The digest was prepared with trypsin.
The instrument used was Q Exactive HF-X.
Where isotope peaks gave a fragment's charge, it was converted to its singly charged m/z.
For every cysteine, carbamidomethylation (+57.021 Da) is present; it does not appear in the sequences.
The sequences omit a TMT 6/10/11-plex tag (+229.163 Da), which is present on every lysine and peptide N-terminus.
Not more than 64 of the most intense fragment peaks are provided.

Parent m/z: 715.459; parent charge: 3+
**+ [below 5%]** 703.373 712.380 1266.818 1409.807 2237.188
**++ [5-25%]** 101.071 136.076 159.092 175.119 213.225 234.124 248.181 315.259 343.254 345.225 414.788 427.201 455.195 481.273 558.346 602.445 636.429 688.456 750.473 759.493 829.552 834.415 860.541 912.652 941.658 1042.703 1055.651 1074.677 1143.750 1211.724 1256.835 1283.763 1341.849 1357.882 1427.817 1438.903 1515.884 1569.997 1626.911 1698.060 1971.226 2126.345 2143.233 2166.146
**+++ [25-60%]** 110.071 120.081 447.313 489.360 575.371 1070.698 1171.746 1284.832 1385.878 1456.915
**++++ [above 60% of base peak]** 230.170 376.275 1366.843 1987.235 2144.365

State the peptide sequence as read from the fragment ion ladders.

A precursor at m/z 715.459 with charge 3+ means a neutral mass of 2143.355 Da.

Starting from water plus a proton (19.018), the y series reads from the C-terminus:
y1 376.275: +357.257 = K(+229.16)
y2 447.313: +71.038 = A
y3 575.371: +128.058 = Q
y4 688.456: +113.085 = L/I
y5 759.493: +71.037 = A
y6 860.541: +101.048 = T
y8 1074.677: +214.136 = a gap consistent with L/I + T
Remaining mass between the last y ion and MH+: 1069.69 = an open gap

Reading from the N-terminal end, the b series starts at a proton (1.007):
b1 343.254: +342.247 = L/I with the terminal +229.16
b 941.658: +598.404 = an open gap
b 1070.698: +129.040 = E
b 1171.746: +101.048 = T
b 1284.832: +113.086 = L/I
b 1385.878: +101.046 = T
b 1456.915: +71.037 = A
b 1569.997: +113.082 = L/I
b 1698.060: +128.063 = Q
Final b -> MH+ less water: 428.29 = a gap consistent with A + K(+229.16)

Result: L[598.404 Da]ETLTALQAK, incomplete where a mass is shown. L is written for L/I.

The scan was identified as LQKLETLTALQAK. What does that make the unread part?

Gap 598.404 -> QK[TMT6plex]L (598.401)
Whole peptide: calculated 2143.355 Da, measured 2143.355.

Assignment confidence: firm
Peaks accounted for: {"376.275": "y1 +K", "447.313": "y2 +A", "575.371": "y3 +Q", "688.456": "y4 +L", "759.493": "y5 +A", "860.541": "y6 +T", "1074.677": "y8 +TL", "343.254": "b1 +L", "414.788": "b3++ +QK", "941.658": "b4 +L", "1070.698": "b5 +E", "1171.746": "b6 +T", "1284.832": "b7 +L", "1385.878": "b8 +T", "1456.915": "b9 +A", "1569.997": "b10 +L", "1698.060": "b11 +Q", "558.346": "y3-NH3", "1266.818": "b7-H2O", "1438.903": "b9-H2O", "315.259": "a1", "1042.703": "a5", "1143.750": "a6", "1256.835": "a7", "1357.882": "a8", "2144.365": "precursor", "101.071": "Imm-Q", "230.170": "cleaved tag"}